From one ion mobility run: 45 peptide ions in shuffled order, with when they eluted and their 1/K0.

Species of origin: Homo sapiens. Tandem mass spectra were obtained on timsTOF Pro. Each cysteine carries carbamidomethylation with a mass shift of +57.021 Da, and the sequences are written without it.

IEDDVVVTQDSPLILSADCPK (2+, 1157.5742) RT 75.0 min; 1/K0 = 1.284
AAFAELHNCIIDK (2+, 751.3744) RT 49.1 min; 1/K0 = 1.057
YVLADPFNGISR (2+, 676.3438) RT 47.8 min; 1/K0 = 0.982
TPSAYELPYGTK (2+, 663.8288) RT 46.2 min; 1/K0 = 0.960
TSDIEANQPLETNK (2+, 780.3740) RT 33.8 min; 1/K0 = 1.013
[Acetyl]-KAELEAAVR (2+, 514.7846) RT 41.9 min; 1/K0 = 0.862
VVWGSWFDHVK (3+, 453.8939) RT 66.5 min; 1/K0 = 0.766
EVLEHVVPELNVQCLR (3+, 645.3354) RT 69.7 min; 1/K0 = 0.868
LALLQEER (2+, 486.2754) RT 43.0 min; 1/K0 = 0.870
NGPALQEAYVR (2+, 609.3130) RT 39.0 min; 1/K0 = 0.920
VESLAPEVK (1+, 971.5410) RT 61.3 min; 1/K0 = 1.313
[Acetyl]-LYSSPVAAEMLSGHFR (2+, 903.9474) RT 59.1 min; 1/K0 = 1.110
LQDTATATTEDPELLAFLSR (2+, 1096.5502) RT 87.8 min; 1/K0 = 1.240
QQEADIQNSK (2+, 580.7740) RT 12.6 min; 1/K0 = 0.876
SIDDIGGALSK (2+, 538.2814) RT 46.9 min; 1/K0 = 0.861
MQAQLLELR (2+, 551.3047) RT 55.5 min; 1/K0 = 0.900
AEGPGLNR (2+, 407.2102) RT 16.8 min; 1/K0 = 0.760
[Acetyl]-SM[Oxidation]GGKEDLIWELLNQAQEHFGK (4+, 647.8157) RT 86.6 min; 1/K0 = 0.872
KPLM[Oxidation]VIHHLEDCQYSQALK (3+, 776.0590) RT 42.9 min; 1/K0 = 0.945
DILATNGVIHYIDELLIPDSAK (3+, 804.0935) RT 108.2 min; 1/K0 = 0.930
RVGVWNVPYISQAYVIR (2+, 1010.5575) RT 83.9 min; 1/K0 = 1.261
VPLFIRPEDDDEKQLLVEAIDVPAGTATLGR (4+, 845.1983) RT 91.0 min; 1/K0 = 0.947
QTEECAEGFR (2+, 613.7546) RT 24.5 min; 1/K0 = 0.899
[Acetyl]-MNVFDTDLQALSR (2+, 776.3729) RT 71.2 min; 1/K0 = 1.068
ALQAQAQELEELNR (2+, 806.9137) RT 52.1 min; 1/K0 = 1.062
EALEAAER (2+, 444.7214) RT 18.7 min; 1/K0 = 0.822
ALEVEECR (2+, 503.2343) RT 26.4 min; 1/K0 = 0.845
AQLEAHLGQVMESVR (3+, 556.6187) RT 55.3 min; 1/K0 = 0.846
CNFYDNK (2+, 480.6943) RT 22.1 min; 1/K0 = 0.828
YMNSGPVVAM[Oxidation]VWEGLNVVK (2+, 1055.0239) RT 90.4 min; 1/K0 = 1.200
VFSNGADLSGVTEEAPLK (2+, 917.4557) RT 67.2 min; 1/K0 = 1.122
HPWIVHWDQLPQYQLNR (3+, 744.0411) RT 69.0 min; 1/K0 = 0.918
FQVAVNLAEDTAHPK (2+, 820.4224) RT 50.8 min; 1/K0 = 1.140
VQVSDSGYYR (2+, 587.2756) RT 31.6 min; 1/K0 = 0.897
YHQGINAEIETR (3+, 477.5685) RT 29.4 min; 1/K0 = 0.786
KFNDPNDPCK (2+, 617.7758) RT 17.2 min; 1/K0 = 0.906
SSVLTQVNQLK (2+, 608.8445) RT 46.6 min; 1/K0 = 0.924
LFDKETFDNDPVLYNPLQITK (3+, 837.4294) RT 85.0 min; 1/K0 = 0.992
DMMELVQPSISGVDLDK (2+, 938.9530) RT 84.1 min; 1/K0 = 1.167
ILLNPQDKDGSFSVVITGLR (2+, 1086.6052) RT 77.9 min; 1/K0 = 1.259
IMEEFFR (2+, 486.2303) RT 58.6 min; 1/K0 = 0.830
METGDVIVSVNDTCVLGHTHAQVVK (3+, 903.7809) RT 58.8 min; 1/K0 = 1.123
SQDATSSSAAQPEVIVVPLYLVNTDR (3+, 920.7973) RT 94.3 min; 1/K0 = 1.012
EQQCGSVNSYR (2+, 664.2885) RT 19.1 min; 1/K0 = 0.922
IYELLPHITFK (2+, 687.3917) RT 73.1 min; 1/K0 = 1.020